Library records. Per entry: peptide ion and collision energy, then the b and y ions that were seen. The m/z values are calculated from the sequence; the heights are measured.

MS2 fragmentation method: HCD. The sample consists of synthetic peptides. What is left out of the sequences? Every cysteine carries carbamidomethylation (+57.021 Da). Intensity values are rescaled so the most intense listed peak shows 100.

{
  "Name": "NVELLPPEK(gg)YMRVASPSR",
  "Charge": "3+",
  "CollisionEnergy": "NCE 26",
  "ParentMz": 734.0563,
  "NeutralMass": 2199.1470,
  "peak_mz": [175.119,214.119,343.161,456.245,569.329,654.846,767.893,816.420,872.962,929.504,994.025],
  "rel": [1,14,17,22,7,1,4,100,16,11,22],
  "annotation": ["y1","b2","b3","b4","b5","y10++","y12++","y13++","y14++","y15++","y16++"]
}

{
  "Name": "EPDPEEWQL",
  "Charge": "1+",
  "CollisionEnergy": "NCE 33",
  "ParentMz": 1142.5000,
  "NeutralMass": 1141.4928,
  "peak_mz": [227.103,260.160,342.130,439.182,446.240,568.225,697.268,801.378,883.347,1011.405,1013.457],
  "rel": [100,12,58,17,10,25,21,25,8,6,3],
  "annotation": ["b2","y2","b3","b4","y3","b5","b6","y6","b7","b8","y8"]
}

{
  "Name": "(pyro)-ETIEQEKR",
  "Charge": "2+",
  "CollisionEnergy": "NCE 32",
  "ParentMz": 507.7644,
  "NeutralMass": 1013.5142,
  "peak_mz": [175.119,213.087,280.661,303.214,326.171,345.182,401.725,432.257,452.248,455.214,560.315,583.272,689.358,712.315,802.442],
  "rel": [48,7,8,56,22,40,39,55,8,19,95,4,100,6,6],
  "annotation": ["y1","b2","y4++","y2","b3","y5++","y6++","y3","y7++","b4","y4","b5","y5","b6","y6"]
}